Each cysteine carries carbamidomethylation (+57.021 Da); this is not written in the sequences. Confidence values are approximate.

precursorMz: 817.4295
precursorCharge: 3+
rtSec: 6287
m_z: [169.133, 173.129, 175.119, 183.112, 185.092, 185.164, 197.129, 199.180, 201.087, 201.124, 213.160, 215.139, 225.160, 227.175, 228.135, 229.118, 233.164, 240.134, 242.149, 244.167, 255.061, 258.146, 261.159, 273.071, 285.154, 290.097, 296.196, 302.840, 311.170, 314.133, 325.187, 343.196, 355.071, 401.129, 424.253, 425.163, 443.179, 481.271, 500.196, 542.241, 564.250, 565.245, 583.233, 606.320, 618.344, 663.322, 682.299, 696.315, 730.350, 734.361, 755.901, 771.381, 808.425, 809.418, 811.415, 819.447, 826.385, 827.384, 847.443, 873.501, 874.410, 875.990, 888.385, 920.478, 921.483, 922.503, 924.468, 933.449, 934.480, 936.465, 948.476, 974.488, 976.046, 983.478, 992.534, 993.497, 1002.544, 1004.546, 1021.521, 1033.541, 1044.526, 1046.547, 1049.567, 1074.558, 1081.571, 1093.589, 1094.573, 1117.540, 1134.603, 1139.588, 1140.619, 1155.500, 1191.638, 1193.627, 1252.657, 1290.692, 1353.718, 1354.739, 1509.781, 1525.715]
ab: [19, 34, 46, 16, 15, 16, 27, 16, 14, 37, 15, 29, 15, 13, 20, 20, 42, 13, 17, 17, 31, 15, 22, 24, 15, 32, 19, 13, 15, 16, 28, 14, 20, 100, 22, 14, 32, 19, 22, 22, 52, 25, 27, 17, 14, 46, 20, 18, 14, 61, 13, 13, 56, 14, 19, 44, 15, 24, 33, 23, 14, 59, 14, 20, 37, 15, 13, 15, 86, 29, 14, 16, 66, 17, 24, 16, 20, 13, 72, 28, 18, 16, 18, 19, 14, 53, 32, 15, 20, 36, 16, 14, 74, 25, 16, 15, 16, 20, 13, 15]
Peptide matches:
* (ac)-DDQVTVIGAGVTLHEALAAAESLK [0.35]
Observed mass: 2449.267 Da
Explained peaks: 228.135: int AGV | 240.134: int GVT-H2O | 242.149: int IGA | 255.061: b2-H2O | 258.146: int GVT | 273.071: b2 | 285.154: int GAGV | 401.129: b3 | 500.196: b4 | 583.233: b5-H2O | 618.344: y6 | 682.299: b6-H2O | 811.415: precursor-H2O^3 | 819.447: y17^2 | 873.501: y9 | 875.990: y18^2 | 976.046: y20^2 | 1002.544: y10 | 1353.718: y13

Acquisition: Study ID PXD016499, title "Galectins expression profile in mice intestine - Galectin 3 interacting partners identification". The specimen is from Mus musculus. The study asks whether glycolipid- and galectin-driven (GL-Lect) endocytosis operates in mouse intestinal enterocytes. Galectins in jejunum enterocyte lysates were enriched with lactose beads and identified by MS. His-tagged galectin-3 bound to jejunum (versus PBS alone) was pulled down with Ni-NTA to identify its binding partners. Protein digestion was performed with trypsin. Fragmentation was carried out by HCD.